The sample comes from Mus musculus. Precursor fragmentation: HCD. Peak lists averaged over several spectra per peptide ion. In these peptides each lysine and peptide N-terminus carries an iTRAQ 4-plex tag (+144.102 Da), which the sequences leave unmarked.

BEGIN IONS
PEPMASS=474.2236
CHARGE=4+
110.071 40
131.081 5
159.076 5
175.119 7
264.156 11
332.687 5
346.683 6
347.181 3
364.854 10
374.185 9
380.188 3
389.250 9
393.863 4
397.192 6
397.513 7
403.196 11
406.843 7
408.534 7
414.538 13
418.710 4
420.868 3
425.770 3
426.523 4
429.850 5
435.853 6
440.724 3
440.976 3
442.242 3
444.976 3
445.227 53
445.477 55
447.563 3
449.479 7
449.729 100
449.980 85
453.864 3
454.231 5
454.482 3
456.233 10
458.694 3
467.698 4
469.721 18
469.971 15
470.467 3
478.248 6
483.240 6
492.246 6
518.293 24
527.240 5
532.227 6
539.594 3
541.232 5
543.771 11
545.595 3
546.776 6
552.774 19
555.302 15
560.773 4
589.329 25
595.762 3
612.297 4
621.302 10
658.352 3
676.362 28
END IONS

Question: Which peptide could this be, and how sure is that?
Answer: QNS(ph)VHGSFHSAETLR
Confidence: highly likely, 90%
Competing matches: QNSVHGS(ph)FHSAETLR, less likely, 5%
Localization is not certain.

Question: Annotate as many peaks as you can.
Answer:
110.07	Imm-H
131.08	int. SA-CO
159.08	int. SA
175.12	y1
346.68	b5-H3PO4 2+
347.18	b5-H3PO4 2+ isotope
389.25	y3
406.84	b9 3+
414.54	y11 3+
418.71	b7-H3PO4 2+
435.85	b10 3+
447.56	y12 3+
449.73	precursor-H3PO4 4+
449.98	precursor-H3PO4 4+ isotope
456.23	b3-H3PO4
458.69	b7-H2O 2+
467.70	b7 2+
469.72	precursor-H2O 4+
469.97	precursor-NH3 4+
492.25	b8-H3PO4 2+
518.29	y4
532.23	b8-H2O 2+
541.23	b8 2+
543.77	y10-H2O 2+
552.77	y10 2+
555.30	b4-H3PO4
560.77	b9-H3PO4 2+
589.33	y5
612.30	y11-H2O 2+
621.30	y11 2+
658.35	y6-H2O
676.36	y6